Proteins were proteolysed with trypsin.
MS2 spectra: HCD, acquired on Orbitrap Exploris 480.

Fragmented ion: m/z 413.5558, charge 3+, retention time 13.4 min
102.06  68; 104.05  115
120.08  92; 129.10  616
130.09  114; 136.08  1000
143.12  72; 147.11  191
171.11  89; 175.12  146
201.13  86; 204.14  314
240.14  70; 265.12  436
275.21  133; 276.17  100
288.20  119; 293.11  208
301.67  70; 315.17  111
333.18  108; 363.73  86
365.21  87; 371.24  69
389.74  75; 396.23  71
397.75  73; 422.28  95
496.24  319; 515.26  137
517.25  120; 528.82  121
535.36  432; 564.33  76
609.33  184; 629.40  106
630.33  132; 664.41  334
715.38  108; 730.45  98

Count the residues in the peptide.
Length: 11 residues.

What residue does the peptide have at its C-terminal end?
Residue: lysine (K).

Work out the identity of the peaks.
147.11 = y1, 204.14 = y2, 333.18 = y3, 496.24 = y4, 609.33 = y5, 517.25 = b5, 630.33 = b6, 129.10 = y1-H2O, 130.09 = y1-NH3, 315.17 = y3-H2O, 102.06 = imm. E, 104.05 = imm. M, 136.08 = imm. Y

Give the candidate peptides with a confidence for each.
MEKGALLYEGK
Reliability: firm